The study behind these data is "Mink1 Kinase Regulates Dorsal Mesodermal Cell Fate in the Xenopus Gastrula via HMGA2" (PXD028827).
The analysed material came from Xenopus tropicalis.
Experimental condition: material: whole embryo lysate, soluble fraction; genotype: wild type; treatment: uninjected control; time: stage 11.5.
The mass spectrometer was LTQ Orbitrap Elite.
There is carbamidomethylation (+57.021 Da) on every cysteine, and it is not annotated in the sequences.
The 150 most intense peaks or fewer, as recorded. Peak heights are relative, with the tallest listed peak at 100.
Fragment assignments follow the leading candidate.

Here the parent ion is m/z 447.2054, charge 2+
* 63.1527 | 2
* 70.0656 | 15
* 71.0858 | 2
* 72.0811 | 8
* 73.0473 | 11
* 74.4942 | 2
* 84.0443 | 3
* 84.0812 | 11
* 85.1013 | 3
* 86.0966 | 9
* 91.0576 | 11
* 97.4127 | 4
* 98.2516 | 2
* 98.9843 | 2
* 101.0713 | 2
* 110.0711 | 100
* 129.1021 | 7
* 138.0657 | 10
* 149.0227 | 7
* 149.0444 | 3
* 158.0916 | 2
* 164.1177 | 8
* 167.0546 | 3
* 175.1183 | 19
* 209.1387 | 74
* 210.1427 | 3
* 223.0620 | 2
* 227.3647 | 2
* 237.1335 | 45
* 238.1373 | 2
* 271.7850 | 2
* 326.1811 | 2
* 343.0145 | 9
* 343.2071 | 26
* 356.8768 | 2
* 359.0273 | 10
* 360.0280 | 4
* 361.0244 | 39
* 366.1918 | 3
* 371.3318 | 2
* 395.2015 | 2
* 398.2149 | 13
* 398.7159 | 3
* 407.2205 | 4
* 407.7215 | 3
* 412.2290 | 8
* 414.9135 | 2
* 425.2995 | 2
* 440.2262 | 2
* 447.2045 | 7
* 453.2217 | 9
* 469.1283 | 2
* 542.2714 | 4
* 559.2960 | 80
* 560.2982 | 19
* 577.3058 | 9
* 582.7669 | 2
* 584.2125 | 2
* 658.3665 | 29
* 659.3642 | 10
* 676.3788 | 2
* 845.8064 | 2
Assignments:
  70.0656 P immonium
  72.0811 V immonium
  110.0711 H immonium
  158.0916 y1-NH3
  175.1183 y1
  209.1387 a2
  210.1427 a2 iso1
  237.1335 b2
  238.1373 b2 iso1
  326.1811 y3-NH3
  343.2071 y3
  366.1918 b3-H2O
  398.2149 parent-H3PO4 2+
  398.7159 parent-H3PO4 2+ iso1
  412.2290 y4-H3PO4
  447.2045 parent 2+
  453.2217 b4-H3PO4
  559.2960 y5-H3PO4
  560.2982 y5-H3PO4 iso1
  658.3665 y6-H3PO4
  659.3642 y6-H3PO4 iso1
ID: HVFS[Phospho]PAR
ID confidence: 99%
Formula: C37H57N12O12P
Theoretical neutral mass: 892.3957 Da
Share of listed intensity explained: 70%
Taxon: Xenopus tropicalis
Measured neutral mass: 892.396 Da